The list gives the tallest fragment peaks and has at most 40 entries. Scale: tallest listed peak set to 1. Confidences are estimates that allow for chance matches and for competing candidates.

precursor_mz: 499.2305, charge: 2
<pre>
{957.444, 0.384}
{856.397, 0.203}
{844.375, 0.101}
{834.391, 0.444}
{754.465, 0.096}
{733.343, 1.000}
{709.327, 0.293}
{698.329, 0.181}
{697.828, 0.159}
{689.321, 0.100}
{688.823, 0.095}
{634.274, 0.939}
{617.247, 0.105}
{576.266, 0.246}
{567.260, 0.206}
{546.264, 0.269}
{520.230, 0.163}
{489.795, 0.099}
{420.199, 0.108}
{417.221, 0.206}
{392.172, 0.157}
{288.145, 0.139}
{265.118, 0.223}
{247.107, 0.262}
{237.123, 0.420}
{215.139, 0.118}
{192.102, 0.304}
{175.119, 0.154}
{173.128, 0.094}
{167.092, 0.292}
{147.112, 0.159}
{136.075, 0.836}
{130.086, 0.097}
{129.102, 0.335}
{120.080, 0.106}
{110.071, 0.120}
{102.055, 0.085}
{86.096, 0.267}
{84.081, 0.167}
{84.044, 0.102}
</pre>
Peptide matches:
* YSLNEN[Deamidated]EK (80%)
* YSLN[Deamidated]ENEK (5%)
These differ only in where the modification sits.
Assigned peaks for the first candidate: 147.112 is y1, 520.230 is y4, 634.274 is y5, 834.391 is y7, 129.102 is y1-H2O, 130.086 is y1-NH3, 617.247 is y5-NH3, 84.044 is imm. E-H2O, 84.081 is imm. K-NH3, 86.096 is imm. L/I, 102.055 is imm. E, 136.075 is imm. Y

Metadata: The sample is from Borreliella burgdorferi. Conditions of this sample: run type: fraction series; strain: B31-5A4; extract: total proteome, high pH reversed-phase fractionation; fraction: fraction 11.